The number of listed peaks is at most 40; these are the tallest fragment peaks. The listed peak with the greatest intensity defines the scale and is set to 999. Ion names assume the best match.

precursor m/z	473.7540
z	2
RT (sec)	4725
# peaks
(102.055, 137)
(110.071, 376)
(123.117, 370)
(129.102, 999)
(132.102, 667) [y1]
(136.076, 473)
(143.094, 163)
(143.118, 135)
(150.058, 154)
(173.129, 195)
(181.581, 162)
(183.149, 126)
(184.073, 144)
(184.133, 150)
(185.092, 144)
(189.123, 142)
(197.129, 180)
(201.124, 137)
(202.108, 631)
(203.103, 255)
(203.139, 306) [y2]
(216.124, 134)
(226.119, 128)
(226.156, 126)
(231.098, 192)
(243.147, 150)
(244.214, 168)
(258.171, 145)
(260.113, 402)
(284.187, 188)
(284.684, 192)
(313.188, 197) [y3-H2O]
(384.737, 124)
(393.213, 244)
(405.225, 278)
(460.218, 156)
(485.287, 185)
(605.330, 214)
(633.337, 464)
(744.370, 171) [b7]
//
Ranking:
1. FPLSNGQAL, 0.65
2. PSGAFGLGGAL, 0.05
The evidence is split between these peptides.
Precursor neutral mass: 945.493 Da

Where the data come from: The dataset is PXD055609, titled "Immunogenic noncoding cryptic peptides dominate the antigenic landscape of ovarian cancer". Derived from Homo sapiens. Digestion: none; peptides measured without protease treatment. Run on Orbitrap Eclipse, fragmented with HCD.